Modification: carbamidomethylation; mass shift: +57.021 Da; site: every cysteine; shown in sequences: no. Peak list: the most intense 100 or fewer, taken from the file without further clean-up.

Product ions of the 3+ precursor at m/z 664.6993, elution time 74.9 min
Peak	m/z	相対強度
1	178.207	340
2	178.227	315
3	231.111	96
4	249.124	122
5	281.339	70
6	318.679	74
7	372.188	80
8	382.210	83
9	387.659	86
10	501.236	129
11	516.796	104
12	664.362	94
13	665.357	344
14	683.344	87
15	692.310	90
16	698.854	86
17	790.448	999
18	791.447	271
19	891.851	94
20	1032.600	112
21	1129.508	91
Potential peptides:
1. EFIESLQLK[+114.0429]PGQVVYK (weak)
Measured neutral mass: 1991.076 Da
Explained peaks: {"790.448": "y7", "791.447": "y7 13C", "501.236": "b4-18", "249.124": "a2", "1032.600": "y8", "516.796": "y8^2", "382.210": "internal PGQV", "372.188": "b3-18"}

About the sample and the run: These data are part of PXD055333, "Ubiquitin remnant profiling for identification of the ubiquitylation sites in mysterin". The sample material stems from Homo sapiens. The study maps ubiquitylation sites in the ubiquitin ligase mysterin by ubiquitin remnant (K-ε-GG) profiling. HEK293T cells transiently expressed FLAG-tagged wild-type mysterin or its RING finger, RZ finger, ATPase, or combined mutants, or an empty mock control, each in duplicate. Recorded for this sample: strain: HEK293T; material: cells; extract: K-ε-GG ubiquitin remnant peptide enrichment. Proteins were proteolysed with trypsin. Tandem mass spectra were obtained on Orbitrap Fusion Lumos by means of HCD fragmentation.